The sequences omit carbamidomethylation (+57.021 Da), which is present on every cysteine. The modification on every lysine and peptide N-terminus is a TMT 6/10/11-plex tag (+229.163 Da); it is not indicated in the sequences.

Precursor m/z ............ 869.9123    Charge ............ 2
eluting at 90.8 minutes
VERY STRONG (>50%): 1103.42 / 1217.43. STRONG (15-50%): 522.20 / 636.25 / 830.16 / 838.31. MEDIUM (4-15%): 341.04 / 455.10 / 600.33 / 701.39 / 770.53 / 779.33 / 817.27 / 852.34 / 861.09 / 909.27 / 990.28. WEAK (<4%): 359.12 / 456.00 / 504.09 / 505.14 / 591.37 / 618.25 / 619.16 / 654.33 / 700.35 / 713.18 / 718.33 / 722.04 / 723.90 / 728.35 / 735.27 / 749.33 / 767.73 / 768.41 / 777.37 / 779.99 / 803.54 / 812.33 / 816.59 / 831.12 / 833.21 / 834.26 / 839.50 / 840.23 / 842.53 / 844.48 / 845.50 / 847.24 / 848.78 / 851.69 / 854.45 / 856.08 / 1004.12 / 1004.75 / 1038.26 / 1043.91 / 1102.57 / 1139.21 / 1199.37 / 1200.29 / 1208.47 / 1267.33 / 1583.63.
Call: ELGATECINPQDY [secure]
Modified residues: only the fixed ones | Chemical formula: C71[13C]4H116N17[15N]O27S | Precursor mass error: +1.0 ppm | Intensity explained: 64% | Backbone bonds with an ion: 6 of 12 | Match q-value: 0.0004 | From protein: Alcohol dehydrogenase 1 (Adh1, P00329) | Measured neutral mass: 1737.810 Da | Residues the ladder does not order: E1-A4, P10-Y13
Ions assigned: 522.20 is y4 | 636.25 is y5 | 909.27 is y7 | 1038.26 is y8 | 1139.21 is y9 | 600.33 is b4 | 701.39 is b5 | 830.16 is b6 | 990.28 is b7 | 1103.42 is b8 | 1217.43 is b9 | 505.14 is y4-NH3 | 618.25 is y5-H2O | 1199.37 is b9-H2O | 861.09 is prec-H2O++ | 831.12 is b6 isotope

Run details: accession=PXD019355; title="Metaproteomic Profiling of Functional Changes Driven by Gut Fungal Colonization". Sample organism: Mus musculus. Jejunal tissue lysed by bead-beating, trypsin digested, TMT 6-plex labelled, C18 nanoLC 120 min gradient, Orbitrap Fusion Lumos with MS2 and MS3 (SPS) acquisition. The sample: material: jejunal tissue. The protease used was trypsin. Instrument: Orbitrap Fusion Lumos; fragmentation: CID. Fragment m/z values are accurate only to about 0.5.